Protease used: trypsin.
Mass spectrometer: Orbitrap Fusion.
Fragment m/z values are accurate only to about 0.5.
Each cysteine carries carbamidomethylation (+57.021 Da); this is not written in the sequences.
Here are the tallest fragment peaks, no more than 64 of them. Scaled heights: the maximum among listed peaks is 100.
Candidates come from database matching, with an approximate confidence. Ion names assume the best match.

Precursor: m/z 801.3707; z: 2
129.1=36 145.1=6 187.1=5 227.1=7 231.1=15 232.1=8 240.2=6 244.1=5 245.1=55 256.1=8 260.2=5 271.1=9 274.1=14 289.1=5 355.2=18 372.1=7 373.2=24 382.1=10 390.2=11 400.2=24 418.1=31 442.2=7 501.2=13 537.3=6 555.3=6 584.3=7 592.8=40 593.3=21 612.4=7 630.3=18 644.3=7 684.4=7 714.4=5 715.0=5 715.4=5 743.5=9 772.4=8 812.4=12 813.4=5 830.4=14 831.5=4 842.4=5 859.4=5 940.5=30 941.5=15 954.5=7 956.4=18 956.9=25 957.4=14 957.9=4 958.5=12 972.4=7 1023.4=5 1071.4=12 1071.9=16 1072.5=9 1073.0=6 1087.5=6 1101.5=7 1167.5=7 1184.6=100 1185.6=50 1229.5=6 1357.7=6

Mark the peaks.
245.1 y2
373.2 y3
501.2 y4
630.3 y5
743.5 y6
830.4 y7
958.5 y8
1087.5 y9
1184.6 y10
592.8 y10 2+
145.1 b2
232.1 b3
289.1 b4
418.1 b5
644.3 b7
772.4 b8
859.4 b9
972.4 b10
1101.5 b11
1229.5 b12
1357.7 b13
227.1 y2-H2O
355.2 y3-H2O
612.4 y5-H2O
812.4 y7-H2O
1167.5 y10-NH3
271.1 b4-H2O
400.2 b5-H2O
842.4 b9-NH3
954.5 b10-H2O
390.2 a5
831.5 y7 13C
1185.6 y10 13C

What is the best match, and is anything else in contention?
1. SGSGEPEQSIEQKPE - almost certain

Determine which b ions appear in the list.
b2, b3, b4, b5, b7, b8, b9, b10, b11, b12 and b13.

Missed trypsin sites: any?
No.